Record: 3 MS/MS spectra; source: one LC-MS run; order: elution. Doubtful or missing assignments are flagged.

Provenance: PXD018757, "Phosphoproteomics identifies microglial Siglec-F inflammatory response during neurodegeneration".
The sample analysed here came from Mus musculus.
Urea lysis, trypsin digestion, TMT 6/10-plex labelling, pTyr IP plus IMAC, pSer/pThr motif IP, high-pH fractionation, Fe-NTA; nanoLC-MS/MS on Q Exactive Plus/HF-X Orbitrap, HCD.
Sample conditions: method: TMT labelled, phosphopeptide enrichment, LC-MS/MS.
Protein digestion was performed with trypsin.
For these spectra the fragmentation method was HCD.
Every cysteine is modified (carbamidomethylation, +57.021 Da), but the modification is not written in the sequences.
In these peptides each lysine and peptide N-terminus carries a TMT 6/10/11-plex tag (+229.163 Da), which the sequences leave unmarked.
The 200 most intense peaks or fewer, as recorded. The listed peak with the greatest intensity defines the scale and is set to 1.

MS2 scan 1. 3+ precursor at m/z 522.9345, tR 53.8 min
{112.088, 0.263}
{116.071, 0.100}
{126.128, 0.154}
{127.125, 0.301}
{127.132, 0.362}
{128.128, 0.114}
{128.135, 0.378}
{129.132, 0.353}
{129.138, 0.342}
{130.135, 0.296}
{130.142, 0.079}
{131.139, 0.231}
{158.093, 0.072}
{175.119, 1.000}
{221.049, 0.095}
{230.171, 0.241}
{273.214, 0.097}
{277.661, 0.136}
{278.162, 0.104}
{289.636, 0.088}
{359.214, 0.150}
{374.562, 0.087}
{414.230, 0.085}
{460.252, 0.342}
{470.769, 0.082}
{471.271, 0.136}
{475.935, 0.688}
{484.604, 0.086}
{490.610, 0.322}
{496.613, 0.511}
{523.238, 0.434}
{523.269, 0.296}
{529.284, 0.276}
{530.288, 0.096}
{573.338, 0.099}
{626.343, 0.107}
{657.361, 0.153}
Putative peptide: ETS[Phospho]PNRIGLDR
P(correct): 80%
Also possible: ET[Phospho]SPNRIGLDR - 20%
Ions assigned (top candidate):
y1+	175.119
reporter	128.135
reporter	127.132
reporter	129.132
reporter	129.138
reporter	127.125
reporter	130.135
b3-H3PO4+	529.284
immonium R-NH3	112.088
whole tag	230.171
reporter	131.139
reporter	126.128
b1+	359.214
reporter	128.128
b4-H3PO4+	626.343
y5+	573.338
b3-H3PO4+ iso1	530.288
y8++	470.769
reporter	130.142
y1-NH3+	158.093

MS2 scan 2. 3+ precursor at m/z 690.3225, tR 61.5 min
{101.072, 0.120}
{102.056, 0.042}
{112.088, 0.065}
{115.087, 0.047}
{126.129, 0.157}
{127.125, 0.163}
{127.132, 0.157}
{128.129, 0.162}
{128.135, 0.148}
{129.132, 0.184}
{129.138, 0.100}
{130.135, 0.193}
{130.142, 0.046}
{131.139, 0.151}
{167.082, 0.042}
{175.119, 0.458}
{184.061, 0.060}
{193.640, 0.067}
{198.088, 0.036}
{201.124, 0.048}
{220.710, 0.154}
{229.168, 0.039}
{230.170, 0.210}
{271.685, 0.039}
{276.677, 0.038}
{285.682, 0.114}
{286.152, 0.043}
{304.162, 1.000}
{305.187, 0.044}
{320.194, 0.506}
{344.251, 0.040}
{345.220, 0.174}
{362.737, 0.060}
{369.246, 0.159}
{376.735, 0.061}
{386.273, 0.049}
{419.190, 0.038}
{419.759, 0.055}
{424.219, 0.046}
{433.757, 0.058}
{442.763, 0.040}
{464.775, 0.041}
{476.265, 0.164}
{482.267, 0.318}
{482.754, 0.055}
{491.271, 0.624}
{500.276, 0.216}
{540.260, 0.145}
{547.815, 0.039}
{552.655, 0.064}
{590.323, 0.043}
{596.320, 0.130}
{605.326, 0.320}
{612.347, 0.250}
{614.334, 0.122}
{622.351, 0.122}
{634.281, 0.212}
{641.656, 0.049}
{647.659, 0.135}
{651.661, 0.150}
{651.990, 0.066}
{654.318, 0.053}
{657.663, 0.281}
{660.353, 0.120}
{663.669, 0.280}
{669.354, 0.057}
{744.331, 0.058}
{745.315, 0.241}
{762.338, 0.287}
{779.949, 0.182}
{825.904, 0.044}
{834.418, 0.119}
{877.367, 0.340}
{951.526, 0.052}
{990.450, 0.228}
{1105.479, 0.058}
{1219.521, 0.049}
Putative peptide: RPSS[Phospho]LNDLDQSQDER
P(correct): 75%
Also possible: RPS[Phospho]SLNDLDQSQDER - 20%
Ions assigned (top candidate):
y2+	304.162
b7-H3PO4++	491.271
b4-H3PO4++	320.194
y1+	175.119
y7+	877.367
b9-H3PO4++	605.326
y6+	762.338
precursor-H3PO4+++	657.663
y6-NH3+	745.315
y8+	990.450
y5+	634.281
whole tag	230.170
reporter	130.135
reporter	129.132
reporter	127.125
reporter	128.129
reporter	127.132
reporter	126.129
reporter	131.139
reporter	128.135
b7++	540.260
immonium Q	101.072
b13-H3PO4++	834.418
b3++	285.682
reporter	129.138
b1++	193.640
immonium R-NH3	112.088
b5-H3PO4++	376.735
b6-H3PO4++	433.757
y6-H2O+	744.331
y9+	1105.479
b10-H3PO4++	669.354
b9++	654.318
b1+	386.273
y10+	1219.521
reporter	130.142
y2-H2O+	286.152
immonium E	102.056
b8-H3PO4++	547.815
b3-H2O++	276.677
y3+	419.190

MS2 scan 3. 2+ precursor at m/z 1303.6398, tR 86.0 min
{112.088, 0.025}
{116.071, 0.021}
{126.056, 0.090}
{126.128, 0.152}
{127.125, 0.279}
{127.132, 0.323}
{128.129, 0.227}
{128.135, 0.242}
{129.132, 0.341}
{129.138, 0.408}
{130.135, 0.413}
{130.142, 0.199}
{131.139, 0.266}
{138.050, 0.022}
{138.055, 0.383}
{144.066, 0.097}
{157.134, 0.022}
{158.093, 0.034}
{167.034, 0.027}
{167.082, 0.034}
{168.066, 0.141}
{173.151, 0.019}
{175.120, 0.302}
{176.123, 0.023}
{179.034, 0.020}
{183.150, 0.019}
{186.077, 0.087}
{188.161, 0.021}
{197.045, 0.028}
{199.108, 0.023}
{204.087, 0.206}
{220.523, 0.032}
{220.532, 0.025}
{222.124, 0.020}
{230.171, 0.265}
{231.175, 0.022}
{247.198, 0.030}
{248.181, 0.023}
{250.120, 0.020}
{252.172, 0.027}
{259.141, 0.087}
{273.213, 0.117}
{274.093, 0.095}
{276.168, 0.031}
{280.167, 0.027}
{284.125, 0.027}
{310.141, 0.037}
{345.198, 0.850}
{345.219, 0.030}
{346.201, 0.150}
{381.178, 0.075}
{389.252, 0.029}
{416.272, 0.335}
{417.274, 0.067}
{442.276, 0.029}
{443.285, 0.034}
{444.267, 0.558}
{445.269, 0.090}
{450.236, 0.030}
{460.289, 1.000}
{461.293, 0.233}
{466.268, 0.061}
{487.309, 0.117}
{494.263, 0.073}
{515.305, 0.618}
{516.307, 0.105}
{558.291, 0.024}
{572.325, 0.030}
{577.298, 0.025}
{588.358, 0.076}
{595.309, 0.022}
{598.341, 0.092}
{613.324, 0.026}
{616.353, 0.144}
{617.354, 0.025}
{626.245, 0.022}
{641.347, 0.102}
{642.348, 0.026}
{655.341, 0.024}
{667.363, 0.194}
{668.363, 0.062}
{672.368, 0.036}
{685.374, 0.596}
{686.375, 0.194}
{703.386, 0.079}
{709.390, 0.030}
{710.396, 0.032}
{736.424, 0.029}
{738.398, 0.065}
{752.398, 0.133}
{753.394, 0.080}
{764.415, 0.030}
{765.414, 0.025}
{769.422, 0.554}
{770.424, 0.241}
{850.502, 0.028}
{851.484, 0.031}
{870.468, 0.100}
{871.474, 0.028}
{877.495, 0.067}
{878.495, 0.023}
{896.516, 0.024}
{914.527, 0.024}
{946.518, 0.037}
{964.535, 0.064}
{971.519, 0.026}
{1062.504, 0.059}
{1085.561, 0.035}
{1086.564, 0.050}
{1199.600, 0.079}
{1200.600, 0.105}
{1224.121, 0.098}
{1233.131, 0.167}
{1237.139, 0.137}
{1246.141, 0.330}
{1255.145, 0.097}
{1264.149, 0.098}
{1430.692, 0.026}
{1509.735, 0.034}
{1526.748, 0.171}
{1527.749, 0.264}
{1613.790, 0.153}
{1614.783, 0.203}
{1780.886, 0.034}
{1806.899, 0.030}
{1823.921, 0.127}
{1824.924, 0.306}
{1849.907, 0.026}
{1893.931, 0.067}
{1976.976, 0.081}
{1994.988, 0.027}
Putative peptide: DVATS[Phospho]PISPTENNTTPPDALTR
P(correct): 99%
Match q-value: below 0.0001
Ions assigned:
y4+	460.289
b1+	345.198
b3+	515.305
b5-H3PO4+	685.374
b2+	444.267
y7+	769.422
reporter	130.135
reporter	129.138
reporter	129.132
a2+	416.272
reporter	127.132
y1+	175.120
reporter	127.125
reporter	131.139
whole tag	230.171
y14+ iso1	1527.749
reporter	128.135
y7+ iso1	770.424
y4+ iso1	461.293
reporter	128.129
y15+ iso1	1614.783
reporter	130.142
b5-H3PO4+ iso1	686.375
y14+	1526.748
y15+	1613.790
reporter	126.128
b1+ iso1	346.201
b4+	616.353
y7-NH3+	752.398
y17+	1823.921
a3+	487.309
b3+ iso1	516.307
y11+ iso1	1200.600
y8+	870.468
b4-H2O+	598.341
b2+ iso1	445.269
y2-NH3+	259.141
y11+	1199.600
a4+	588.358
internal PPDA	381.178
internal PPDAL	494.263
a2+ iso1	417.274
b8-H2O+	1062.504
internal PPD	310.141
y6+	672.368
y10+	1085.561
y14-NH3+	1509.735
y1-NH3+	158.093
y2+	276.168
y17-NH3+	1806.899
y3+	389.252
y4-H2O+	442.276
y8+ iso1	871.474
internal PDA	284.125
y9+	971.519
b4+ iso1	617.354
immonium R-NH3	112.088
y5-NH3+	558.291
y6-NH3+	655.341
internal PT	199.108
y1+ iso1	176.123
internal PPDALT	595.309
whole tag iso1	231.175